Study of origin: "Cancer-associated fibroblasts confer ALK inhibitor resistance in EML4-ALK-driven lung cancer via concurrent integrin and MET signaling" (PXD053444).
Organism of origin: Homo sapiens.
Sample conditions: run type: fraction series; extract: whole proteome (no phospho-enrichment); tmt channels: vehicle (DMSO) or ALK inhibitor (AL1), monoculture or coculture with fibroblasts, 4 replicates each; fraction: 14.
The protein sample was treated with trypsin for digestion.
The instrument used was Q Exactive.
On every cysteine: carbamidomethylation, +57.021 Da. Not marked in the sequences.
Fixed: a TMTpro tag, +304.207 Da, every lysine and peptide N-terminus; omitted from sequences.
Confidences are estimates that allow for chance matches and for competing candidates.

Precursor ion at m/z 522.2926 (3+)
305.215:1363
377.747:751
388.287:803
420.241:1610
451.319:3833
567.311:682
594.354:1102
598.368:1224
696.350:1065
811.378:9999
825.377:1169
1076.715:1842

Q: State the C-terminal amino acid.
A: Lysine, symbol K.

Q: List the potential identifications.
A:
1. DFEDFRK - 98%

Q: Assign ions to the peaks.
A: 305.215 -> whole tag; 377.747 -> y3++; 420.241 -> b1; 451.319 -> y1; 567.311 -> b2; 696.350 -> b3; 811.378 -> b4

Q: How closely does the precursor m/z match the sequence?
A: Using the theoretical m/z of 522.2920, one obtains an error of +1.1 ppm.

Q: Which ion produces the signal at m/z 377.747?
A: The m/z 377.747 peak is y3++, meaning the last 3 residues (FRK), charge 2+.